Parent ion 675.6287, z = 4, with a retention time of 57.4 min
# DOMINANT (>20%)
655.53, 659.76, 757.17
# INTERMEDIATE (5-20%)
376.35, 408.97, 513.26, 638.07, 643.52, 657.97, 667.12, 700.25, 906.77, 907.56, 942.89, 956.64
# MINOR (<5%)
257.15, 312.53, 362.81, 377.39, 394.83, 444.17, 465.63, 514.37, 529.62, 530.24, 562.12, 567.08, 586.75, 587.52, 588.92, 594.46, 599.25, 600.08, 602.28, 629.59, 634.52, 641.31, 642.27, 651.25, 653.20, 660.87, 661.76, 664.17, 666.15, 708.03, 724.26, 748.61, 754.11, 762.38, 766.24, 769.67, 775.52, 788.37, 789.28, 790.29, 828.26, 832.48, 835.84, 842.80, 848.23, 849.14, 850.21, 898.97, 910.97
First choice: (tmt)-K(tmt)NDIENILNWNVM(ox)QHK(tmt) - 99%
Calculated mass: 2698.4833 Da
Mass error: +0.9 ppm
Bonds covered: 11 of 15
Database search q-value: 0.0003
Protein match: Cytoplasmic aconitate hydratase (Aco1, P28271)
Residues: 57-72
Species: Mus musculus
Observed mass: 2698.486 Da
Annotation: 376.35 is y1+, 377.39 is y1+ isotope, 394.83 is y4++, 408.97 is b3++, 513.26 is y2+, 514.37 is y2+ isotope, 586.75 is b6++, 641.31 is y3+, 643.52 is b7++, 651.25 is y8++, 667.12 is y14+++, 708.03 is y9++, 757.17 is b9++, 850.21 is b10++, 942.89 is y13++, 956.64 is b12++

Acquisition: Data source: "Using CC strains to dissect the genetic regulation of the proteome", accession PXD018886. Biological source: Mus musculus. Sample conditions: material: liver; strain: Collaborative Cross inbred strains (mixed); mixed: 10 Collaborative Cross mice of both sexes plus pooled reference channel. The protein sample was treated with trypsin for digestion. Instrument: Orbitrap Fusion Lumos (fragmentation by CID). Expect fragment mass errors of up to 0.5 m/z.